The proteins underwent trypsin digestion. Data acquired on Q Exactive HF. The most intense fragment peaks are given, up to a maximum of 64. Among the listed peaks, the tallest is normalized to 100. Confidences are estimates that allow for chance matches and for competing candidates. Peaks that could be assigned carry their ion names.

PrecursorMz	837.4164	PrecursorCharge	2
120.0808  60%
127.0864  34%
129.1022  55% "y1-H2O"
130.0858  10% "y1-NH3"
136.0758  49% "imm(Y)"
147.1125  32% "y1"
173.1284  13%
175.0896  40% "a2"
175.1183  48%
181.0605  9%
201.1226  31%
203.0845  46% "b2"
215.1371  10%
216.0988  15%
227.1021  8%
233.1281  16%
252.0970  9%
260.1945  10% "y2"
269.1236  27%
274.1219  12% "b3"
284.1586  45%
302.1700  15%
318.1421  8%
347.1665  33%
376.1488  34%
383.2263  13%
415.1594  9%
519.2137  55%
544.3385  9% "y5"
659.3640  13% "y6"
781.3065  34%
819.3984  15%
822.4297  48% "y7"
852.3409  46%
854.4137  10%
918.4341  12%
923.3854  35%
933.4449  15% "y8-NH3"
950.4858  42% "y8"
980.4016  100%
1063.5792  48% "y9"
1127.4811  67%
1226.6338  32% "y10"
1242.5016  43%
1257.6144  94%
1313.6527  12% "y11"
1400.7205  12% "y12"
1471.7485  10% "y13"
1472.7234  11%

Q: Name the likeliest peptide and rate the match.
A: AMASSYLQYDNLGIK (99%)
Likely interfering peptide: NGPYDFGAAFDGDGDR [z=2] - y1 175.1183, b3 269.1236, y3 347.1665, y5 519.2137, y7 781.3065, y8 852.3409, y9 923.3854, y10 980.4016, y12 1242.5016